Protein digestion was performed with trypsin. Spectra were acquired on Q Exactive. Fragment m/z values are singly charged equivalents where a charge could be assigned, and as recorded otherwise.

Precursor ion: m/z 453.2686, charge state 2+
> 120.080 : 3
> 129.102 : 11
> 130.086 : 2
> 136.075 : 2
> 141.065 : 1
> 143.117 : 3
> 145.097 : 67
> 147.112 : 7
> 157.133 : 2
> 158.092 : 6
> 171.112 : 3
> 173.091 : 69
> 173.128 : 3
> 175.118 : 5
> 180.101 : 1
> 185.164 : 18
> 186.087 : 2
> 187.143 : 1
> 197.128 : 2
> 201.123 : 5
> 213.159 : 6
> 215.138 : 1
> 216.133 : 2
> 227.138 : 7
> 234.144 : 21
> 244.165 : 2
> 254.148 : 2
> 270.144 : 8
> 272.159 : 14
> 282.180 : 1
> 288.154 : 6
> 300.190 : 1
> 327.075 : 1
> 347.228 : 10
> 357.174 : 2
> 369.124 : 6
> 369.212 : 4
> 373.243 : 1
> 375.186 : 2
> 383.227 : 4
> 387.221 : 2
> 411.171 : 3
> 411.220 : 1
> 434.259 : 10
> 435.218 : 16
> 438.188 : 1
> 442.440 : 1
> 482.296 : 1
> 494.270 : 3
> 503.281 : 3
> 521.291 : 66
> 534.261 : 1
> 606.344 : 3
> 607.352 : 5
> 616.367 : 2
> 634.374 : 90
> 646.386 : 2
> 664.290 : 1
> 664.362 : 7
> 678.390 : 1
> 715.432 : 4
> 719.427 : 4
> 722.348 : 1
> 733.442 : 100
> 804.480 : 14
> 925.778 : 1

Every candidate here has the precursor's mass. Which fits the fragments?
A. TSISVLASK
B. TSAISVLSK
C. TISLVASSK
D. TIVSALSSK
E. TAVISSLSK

TAVISSLSK, option E. How many b and y ions does each candidate match? 3 for A, 4 for B, 4 for C, 5 for D and 10 for E.

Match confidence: 99%
Interpreted peaks: y1-H2O = 129.102, y1-NH3 = 130.086, AV-CO internal = 143.117, a2 = 145.097, y1 = 147.112, AV internal = 171.112, b2 = 173.091, IS-CO internal = 173.128, VI-CO internal = 185.164, IS internal = 201.123, VI internal = 213.159, y2-H2O = 216.133, y2 = 234.144, a3 = 244.165, b3-H2O = 254.148, ISS-H2O internal = 270.144, b3 = 272.159, VIS-H2O internal = 282.180, ISS internal = 288.154, VIS internal = 300.190, y3 = 347.228, SSLS internal = 375.186, VISS internal = 387.221, y4 = 434.259, y5-H2O = 503.281, y5 = 521.291, y6-H2O = 616.367, y6 = 634.374, y7-H2O = 715.432, y7 = 733.442, y8 = 804.480